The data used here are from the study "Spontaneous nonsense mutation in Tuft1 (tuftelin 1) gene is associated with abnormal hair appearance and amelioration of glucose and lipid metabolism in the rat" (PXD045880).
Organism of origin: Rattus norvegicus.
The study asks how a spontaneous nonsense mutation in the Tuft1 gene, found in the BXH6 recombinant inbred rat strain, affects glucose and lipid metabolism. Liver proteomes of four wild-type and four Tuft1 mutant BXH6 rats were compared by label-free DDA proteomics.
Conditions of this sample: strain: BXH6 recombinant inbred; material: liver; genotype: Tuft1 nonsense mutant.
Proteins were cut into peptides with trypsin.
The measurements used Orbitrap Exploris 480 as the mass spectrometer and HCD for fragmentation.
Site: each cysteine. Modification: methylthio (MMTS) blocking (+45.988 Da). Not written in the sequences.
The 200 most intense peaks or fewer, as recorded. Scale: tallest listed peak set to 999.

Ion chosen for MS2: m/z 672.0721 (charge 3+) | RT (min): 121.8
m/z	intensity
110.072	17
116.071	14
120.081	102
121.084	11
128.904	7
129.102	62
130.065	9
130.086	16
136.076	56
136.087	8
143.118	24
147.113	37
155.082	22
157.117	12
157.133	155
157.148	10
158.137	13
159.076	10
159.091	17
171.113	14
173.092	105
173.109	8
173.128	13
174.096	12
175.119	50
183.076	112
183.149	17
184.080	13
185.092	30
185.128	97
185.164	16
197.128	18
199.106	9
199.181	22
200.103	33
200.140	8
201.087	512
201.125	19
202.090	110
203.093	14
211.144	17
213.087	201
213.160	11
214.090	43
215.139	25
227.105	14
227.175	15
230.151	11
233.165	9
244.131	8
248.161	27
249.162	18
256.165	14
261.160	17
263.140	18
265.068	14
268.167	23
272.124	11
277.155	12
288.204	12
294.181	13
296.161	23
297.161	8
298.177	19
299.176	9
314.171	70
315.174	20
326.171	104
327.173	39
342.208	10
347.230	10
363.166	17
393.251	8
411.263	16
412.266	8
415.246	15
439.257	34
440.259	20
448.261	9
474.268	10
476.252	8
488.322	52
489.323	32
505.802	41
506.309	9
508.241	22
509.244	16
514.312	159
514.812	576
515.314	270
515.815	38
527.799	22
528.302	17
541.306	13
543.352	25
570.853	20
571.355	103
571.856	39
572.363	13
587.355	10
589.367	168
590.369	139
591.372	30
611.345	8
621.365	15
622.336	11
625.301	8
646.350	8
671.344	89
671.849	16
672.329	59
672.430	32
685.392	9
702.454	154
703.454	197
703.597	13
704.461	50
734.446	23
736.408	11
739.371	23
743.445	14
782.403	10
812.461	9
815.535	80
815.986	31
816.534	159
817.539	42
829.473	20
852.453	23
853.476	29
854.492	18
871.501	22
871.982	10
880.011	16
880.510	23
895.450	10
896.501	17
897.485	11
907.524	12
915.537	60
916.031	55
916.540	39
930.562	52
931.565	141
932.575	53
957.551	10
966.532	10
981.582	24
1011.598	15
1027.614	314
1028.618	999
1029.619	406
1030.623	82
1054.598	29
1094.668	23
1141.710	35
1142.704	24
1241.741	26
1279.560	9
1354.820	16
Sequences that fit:
1. ALAQYLLFLKFYPVVTK (very likely, 90%)
PTMs: none
Backbone bonds with an ion: 13 of 16
Peak annotations:
| m/z | ion |
|---|---|
| 116.071 | y2-NH3++ |
| 120.081 | Imm-F |
| 121.084 | Imm-F iso1 |
| 129.102 | y1-H2O |
| 130.086 | y1-NH3 |
| 136.076 | Imm-Y |
| 147.113 | y1 |
| 157.133 | a2 |
| 158.137 | a2 iso1 |
| 185.128 | b2 |
| 215.139 | y4-NH3++ |
| 230.151 | y2-H2O |
| 248.161 | y2 |
| 256.165 | b3 |
| 347.230 | y3 |
| 543.352 | y5 |
| 621.365 | y10++ |
| 734.446 | y12++ |
| 736.408 | b12++ |
| 815.986 | y13++ |
| 853.476 | y7 |
| 871.501 | y14-NH3++ |
| 880.011 | y14++ |
| 880.510 | y14++ iso1 |
| 915.537 | y15++ |
| 916.031 | y15++ iso1 |
| 916.540 | y15++ iso2 |
| 981.582 | y8 |
| 1094.668 | y9 |
| 1241.741 | y10 |
| 1354.820 | y11 |
Further peaks fit a co-eluting peptide: EALPDILTSIIR [z=2] - y1 175.119, b2 201.087, y2 288.204, b3 314.171, y4 488.322, y5 589.367, y6 702.454, y7 815.535, y8 930.562, y9 1027.614